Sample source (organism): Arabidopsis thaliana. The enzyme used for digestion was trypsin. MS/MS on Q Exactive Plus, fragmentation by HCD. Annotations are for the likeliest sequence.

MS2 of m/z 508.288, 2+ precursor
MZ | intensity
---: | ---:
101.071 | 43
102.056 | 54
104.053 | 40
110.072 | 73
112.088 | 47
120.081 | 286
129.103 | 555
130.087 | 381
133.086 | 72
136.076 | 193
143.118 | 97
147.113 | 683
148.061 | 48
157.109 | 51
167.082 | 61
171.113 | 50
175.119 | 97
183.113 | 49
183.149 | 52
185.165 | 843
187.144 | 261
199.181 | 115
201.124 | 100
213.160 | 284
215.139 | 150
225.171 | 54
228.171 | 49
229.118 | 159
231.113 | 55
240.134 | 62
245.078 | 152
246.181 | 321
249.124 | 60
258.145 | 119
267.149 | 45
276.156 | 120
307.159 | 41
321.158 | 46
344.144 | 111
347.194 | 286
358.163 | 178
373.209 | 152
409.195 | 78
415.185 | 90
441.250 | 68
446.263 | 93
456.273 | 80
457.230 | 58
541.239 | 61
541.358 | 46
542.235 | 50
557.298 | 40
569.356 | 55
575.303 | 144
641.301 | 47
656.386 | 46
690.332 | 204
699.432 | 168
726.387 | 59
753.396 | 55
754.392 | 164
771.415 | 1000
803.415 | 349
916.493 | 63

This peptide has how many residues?
Number of residues: 9.

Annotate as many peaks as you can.
imm(E) 102.056; y(1)-H2O 129.103; y(1)-NH3 130.087; y(1) 147.113; a(2) 185.165; b(2) 213.160; y(2)-H2O 258.145; y(2) 276.156; int DEV 344.144; y(3) 347.194; int LDE 358.163; int DEVA 415.185; y(4) 446.263; int LDEV 457.230; y(5)-H2O 557.298; y(5) 575.303; y(6) 690.332; y(7) 803.415; y(8) 916.493

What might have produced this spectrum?
#1 VLLDEVAEK (prob. 99%)

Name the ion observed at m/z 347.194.
The peak at m/z 347.194 comes from y(3), that is, the last 3 residues (AEK), charge 1+.

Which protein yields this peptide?
Protein DJ-1 homolog A (DJ1A, Q9FPF0), residues 264 to 272; number of other genes with the same peptide: 1.

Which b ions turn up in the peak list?
b2.

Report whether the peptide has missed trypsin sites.
No missed sites.